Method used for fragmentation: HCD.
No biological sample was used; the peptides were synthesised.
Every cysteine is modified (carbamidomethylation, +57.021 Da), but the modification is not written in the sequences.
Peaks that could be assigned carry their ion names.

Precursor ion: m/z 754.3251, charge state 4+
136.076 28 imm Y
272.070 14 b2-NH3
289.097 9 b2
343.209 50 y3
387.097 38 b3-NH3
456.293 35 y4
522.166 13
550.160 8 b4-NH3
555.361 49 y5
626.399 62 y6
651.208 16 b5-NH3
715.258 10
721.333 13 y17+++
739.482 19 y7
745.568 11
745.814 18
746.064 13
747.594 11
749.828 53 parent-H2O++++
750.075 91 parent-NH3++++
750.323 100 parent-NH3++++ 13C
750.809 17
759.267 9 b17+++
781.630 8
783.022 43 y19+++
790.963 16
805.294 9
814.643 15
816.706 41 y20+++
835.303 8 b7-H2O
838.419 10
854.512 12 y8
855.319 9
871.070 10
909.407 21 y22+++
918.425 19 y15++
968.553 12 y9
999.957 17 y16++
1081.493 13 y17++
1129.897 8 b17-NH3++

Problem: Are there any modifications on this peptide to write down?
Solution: No, none.

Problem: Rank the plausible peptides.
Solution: QCDYTGQYYCSHCHWNDLAVIPAR
Chance of being right: 0.99
Alternatives: nothing close

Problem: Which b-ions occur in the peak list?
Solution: b2 and b17.

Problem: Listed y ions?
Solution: y3, y4, y5, y6, y7, y8, y9, y15, y16, y17, y19, y20 and y22.

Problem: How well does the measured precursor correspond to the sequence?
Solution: The deviation from the calculated m/z of 754.3246 is +0.6 ppm.